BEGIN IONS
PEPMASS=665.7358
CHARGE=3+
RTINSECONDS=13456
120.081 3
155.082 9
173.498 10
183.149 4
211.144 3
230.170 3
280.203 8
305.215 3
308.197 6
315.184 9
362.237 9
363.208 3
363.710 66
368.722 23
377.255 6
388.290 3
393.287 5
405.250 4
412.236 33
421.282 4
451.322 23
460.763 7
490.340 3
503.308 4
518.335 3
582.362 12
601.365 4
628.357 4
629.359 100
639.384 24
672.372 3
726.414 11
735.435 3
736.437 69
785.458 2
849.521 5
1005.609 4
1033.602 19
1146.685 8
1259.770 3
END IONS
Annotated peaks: [(629.359, "b4"), (736.437, "y4"), (639.384, "y3"), (451.322, "y1"), (368.722, "y4++"), (1033.602, "b8"), (582.362, "y2"), (726.414, "b5"), (362.237, "b1"), (155.082, "internal-GP"), (1146.685, "b9"), (308.197, "internal-PPL"), (849.521, "y5"), (1005.609, "a8"), (405.250, "internal-PPPL"), (421.282, "internal-PPLI"), (183.149, "internal-PL-CO"), (601.365, "a4"), (305.215, "tag ion"), (1259.770, "b10"), (518.335, "internal-PPPLI"), (211.144, "internal-PL")]
Proposed peptide: [TMTpro]-GPP[Oxidation]GPPPLILPGMK[TMTpro] 0.70

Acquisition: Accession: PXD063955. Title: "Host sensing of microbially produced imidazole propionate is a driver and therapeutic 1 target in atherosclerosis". Species sampled: Mus musculus. Protease used: trypsin. Precursors were fragmented using HCD; instrument: Orbitrap Fusion.